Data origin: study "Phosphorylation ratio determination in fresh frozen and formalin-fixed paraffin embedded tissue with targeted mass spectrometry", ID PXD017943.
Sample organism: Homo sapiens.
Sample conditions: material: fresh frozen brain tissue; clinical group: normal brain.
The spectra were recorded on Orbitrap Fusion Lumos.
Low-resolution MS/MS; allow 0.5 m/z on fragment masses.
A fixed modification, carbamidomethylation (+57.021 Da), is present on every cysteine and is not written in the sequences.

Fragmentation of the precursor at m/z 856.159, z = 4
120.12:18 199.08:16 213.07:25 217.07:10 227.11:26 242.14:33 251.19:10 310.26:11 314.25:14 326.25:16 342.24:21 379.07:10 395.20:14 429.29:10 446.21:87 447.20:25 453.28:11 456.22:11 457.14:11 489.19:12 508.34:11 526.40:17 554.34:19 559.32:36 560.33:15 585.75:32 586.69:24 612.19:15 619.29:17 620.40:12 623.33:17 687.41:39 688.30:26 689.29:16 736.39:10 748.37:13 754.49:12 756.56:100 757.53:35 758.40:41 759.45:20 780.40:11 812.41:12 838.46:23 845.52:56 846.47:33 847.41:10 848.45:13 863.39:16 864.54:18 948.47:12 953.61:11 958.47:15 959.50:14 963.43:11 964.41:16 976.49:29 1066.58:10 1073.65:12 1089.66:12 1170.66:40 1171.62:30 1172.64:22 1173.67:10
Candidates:
#1 LQYDVEDIITPEPETS[+79.9663]PPFPDLSAQLPSSR (60%)
#2 LQYDVEDIIT[+79.9663]PEPETSPPFPDLSAQLPSSR (35%)
#3 LQYDVEDIITPEPET[+79.9663]SPPFPDLSAQLPSSR (5%)
The peaks do not settle the modification site.
From protein: Syntaxin-binding protein 5-like (STXBP5L, Q9Y2K9)
Residues: 559-588
Taxon: Homo sapiens
Annotated peaks (best match):
120.12 18 immonium F
199.08 16 ?
213.07 25 ?
217.07 10 ?
227.11 26 ?
242.14 33 b2
251.19 10 ?
310.26 11 ?
314.25 14 ?
326.25 16 ?
342.24 21 ?
379.07 10 ?
395.20 14 ?
429.29 10 ?
446.21 87 y4
447.20 25 y4 M+1
453.28 11 ?
456.22 11 ?
457.14 11 ?
489.19 12 ?
508.34 11 ?
526.40 17 ?
554.34 19 ?
559.32 36 y5
560.33 15 y5 M+1
585.75 32 y11 2+
586.69 24 ?
612.19 15 ?
619.29 17 b5
620.40 12 ?
623.33 17 ?
687.41 39 y6
688.30 26 ?
689.29 16 ?
736.39 10 ?
748.37 13 b6
754.49 12 ?
756.56 100 y14 2+
757.53 35 ?
758.40 41 y7
759.45 20 y7 M+1
780.40 11 ?
812.41 12 ?
838.46 23 ?
845.52 56 y8
846.47 33 y8 M+1
847.41 10 ?
848.45 13 ?
863.39 16 b7
864.54 18 ?
948.47 12 a8
953.61 11 ?
958.47 15 y9 or b8-H2O
959.50 14 ?
963.43 11 ?
964.41 16 ?
976.49 29 b8
1066.58 10 ?
1073.65 12 y10
1089.66 12 b9
1170.66 40 y11
1171.62 30 y11 M+1
1172.64 22 ?
1173.67 10 ?